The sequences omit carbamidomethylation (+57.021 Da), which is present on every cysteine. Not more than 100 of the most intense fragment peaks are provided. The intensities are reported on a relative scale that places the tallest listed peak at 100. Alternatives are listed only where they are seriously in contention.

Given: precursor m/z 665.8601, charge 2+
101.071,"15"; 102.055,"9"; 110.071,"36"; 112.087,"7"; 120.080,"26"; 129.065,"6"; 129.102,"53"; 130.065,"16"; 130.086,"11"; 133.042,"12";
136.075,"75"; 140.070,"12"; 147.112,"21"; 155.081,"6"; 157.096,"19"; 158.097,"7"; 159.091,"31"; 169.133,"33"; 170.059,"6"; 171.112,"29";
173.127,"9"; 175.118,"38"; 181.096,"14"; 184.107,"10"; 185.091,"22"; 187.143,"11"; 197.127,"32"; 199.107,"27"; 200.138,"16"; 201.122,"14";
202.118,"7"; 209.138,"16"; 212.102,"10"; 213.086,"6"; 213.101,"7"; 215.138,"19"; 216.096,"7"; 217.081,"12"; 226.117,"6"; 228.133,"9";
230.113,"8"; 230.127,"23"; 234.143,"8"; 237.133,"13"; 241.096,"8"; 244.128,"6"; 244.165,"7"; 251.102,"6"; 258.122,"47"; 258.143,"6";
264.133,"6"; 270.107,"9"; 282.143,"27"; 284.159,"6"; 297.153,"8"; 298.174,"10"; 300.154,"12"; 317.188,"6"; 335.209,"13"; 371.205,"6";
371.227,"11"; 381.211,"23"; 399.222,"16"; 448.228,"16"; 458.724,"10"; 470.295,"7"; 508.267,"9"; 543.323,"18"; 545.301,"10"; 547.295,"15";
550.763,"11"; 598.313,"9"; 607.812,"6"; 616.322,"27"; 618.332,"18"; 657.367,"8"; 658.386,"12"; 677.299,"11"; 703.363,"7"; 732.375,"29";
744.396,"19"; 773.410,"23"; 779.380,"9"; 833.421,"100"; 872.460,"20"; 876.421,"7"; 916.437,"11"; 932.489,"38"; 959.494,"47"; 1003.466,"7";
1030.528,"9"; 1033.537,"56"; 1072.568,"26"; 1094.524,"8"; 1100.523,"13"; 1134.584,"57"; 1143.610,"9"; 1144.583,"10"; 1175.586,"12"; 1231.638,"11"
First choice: VPTTVTNAVSWR
Conf.: 0.99
Not ruled out: none found
Mods: none | Theoretical neutral mass: 1329.7041 Da | Error: +1.2 ppm | Bond coverage: 10 of 11 | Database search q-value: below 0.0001 | Organism: Sparus aurata | Order not fixed by the main ion series: S10-W11
Peak assignments:
112.087: imm(R-NH3)
159.091: imm(W)
169.133: a2
175.118: y1
197.127: b2
258.143: int AVS
282.143: int PTT-H2O
298.174: b3
300.154: int PTT
371.227: a4
381.211: b4-H2O
399.222: b4
448.228: y3
508.267: y9-H2O 2+
547.295: y4
607.812: y11-NH3 2+
616.322: y11 2+
618.332: y5
732.375: y6
833.421: y7
932.489: y8
1033.537: y9
1134.584: y10
1231.638: y11

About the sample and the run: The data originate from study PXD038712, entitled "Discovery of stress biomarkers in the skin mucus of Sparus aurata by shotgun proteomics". organism=Sparus aurata. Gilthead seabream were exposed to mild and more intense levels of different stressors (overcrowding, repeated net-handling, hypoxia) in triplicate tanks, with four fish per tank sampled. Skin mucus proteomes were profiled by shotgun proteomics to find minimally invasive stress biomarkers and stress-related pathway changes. Skin mucus diluted, solubilised with DTT/EDTA buffer, cleaned up with a 2D clean-up kit, SP3 preparation, trypsin/LysC digestion; nanoLC C18 (50 cm) on Q Exactive, positive DDA top-10 HCD. Conditions of this sample: material: skin mucus; treatment: hypoxia. Protease: trypsin. Source instrument: Q Exactive.